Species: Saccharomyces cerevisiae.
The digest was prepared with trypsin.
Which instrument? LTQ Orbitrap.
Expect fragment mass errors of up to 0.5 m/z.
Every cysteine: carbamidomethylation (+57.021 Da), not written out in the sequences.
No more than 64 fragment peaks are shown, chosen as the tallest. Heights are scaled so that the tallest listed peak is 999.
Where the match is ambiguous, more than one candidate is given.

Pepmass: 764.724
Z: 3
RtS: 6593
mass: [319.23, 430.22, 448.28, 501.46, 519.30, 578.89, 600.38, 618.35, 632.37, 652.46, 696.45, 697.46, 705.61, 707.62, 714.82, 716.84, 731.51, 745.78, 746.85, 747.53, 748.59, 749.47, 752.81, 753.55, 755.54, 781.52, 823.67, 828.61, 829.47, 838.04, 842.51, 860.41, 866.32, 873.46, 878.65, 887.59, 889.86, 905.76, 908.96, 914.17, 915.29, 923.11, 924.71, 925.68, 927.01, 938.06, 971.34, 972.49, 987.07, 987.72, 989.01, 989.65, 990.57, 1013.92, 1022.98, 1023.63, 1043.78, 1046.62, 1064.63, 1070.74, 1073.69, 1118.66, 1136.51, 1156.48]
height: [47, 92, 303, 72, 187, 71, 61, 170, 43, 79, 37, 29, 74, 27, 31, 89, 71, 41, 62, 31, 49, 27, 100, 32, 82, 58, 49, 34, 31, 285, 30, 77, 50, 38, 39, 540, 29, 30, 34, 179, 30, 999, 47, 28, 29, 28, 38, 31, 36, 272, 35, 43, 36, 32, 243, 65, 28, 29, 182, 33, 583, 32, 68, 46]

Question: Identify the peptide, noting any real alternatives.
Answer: TKVEQEEAQIFEELVAEATK
How sure: firm

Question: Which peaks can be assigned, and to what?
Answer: 319.23 y3, 448.28 y4, 519.30 y5, 618.35 y6, 731.51 y7, 860.41 y8, 989.65 y9, 1136.51 y10, 578.89 b10++, 652.46 b11++, 716.84 b12++, 838.04 b14++, 887.59 b15++, 923.11 b16++, 987.72 b17++, 1073.69 b19++, 430.22 y4-H2O, 600.38 y6-H2O, 842.51 y8-H2O, 914.17 b16-H2O++, 1064.63 b19-H2O++, 1022.98 b18++ or y18-H2O++